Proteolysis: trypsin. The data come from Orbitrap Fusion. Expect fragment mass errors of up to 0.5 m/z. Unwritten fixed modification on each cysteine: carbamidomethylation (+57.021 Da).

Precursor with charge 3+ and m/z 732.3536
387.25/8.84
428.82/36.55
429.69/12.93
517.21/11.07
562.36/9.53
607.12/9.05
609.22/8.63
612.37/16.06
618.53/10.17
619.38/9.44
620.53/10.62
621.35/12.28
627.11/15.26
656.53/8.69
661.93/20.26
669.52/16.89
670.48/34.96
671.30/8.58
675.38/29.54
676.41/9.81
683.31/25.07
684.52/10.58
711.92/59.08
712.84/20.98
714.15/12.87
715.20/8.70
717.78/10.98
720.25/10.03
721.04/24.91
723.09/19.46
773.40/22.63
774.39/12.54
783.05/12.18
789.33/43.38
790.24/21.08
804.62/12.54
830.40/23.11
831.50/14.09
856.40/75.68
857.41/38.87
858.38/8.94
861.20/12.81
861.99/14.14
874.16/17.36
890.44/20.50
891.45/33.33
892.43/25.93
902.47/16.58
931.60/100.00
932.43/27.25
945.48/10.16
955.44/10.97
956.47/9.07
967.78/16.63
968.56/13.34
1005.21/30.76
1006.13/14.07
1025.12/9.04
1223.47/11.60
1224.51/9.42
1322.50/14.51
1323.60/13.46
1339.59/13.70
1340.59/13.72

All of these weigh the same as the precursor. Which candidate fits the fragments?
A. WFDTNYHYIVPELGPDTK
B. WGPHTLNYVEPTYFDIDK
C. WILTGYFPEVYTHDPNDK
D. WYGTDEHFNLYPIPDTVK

A, which is WFDTNYHYIVPELGPDTK. Matched b and y ions per candidate: 13 for A, 3 for B, 7 for C and 4 for D.

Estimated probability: 99%
Matched peaks:
- 428.82: y8++
- 517.21: y5
- 670.48: b10++ or y17+++
- 856.40: y8
- 857.41: y8 M+1
- 874.16: y15++
- 931.60: y16++
- 955.44: y9
- 1005.21: y17++
- 1025.12: b17++
- 1339.59: b10
- 1340.59: b10 M+1